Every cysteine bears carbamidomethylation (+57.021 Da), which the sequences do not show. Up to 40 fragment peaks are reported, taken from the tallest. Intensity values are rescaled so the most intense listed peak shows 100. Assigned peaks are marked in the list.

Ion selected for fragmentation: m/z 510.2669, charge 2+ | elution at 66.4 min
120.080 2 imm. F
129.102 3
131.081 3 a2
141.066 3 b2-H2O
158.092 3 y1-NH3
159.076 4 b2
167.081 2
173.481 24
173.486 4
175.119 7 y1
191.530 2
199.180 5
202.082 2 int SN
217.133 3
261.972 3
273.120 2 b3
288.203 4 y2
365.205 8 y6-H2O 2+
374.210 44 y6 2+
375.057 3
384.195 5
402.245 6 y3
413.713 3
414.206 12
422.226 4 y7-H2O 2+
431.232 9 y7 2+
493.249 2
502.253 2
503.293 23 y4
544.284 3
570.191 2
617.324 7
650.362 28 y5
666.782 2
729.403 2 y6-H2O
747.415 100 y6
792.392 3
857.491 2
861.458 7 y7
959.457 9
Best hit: ASNPFTNLR
Posterior probability: 0.99
PTMs: none; Formula: C44H70N14O14; Precursor error: -0.3 ppm; Matched intensity: 72%; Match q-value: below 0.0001; From protein: UDP-arabinopyranose mutase (EZY11, A2PZC2); Residues: 263-271; Protein's organism: Chlamydomonas reinhardtii; Measured neutral mass: 1018.519 Da

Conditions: The sample was sourced from Chlamydomonas reinhardtii. Experimental condition: material: soluble secretome of mating gametes; extract: SDS-PAGE gel slice, tryptic digest. For digestion, trypsin was used. Which instrument and fragmentation? Orbitrap Fusion and HCD.